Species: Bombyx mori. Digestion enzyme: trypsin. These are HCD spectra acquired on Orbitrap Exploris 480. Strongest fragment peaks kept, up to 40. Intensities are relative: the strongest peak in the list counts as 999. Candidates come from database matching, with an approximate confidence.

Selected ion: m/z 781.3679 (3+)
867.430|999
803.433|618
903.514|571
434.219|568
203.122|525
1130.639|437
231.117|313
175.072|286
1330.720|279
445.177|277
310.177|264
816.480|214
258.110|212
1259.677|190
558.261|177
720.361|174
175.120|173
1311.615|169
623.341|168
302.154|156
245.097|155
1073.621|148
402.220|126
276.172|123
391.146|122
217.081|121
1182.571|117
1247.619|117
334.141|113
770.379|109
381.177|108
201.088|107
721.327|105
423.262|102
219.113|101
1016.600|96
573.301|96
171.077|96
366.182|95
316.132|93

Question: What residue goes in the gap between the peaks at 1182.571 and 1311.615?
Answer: It works out to 129.044, which fits glutamate (E) (residue mass 129.043).

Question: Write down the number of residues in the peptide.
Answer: Residues: 20.

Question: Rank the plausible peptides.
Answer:
1. SSTDFAFFKEDSLPM[+15.9949]AEIYK - 99%

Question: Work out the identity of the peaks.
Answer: {"y2+": 310.177, "y3+": 423.262, "y5+": 623.341, "y6+": 770.379, "y7+": 867.430, "y7++": 434.219, "y10+": 1182.571, "y11+": 1311.615, "y12++": 720.361, "b2+": 175.072, "b4+": 391.146, "y7-CH4SO+": 803.433, "y7-CH4SO++": 402.220, "y11-CH4SO+": 1247.619, "b3-H2O+": 258.110, "internal PM[+15.9949]A": 316.132, "internal DFA": 334.141, "internal FAF": 366.182, "internal PM[+15.9949]AE": 445.177, "internal PM[+15.9949]AEI": 558.261, "internal PM[+15.9949]AEIY": 721.327}

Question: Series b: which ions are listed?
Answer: b2 and b4.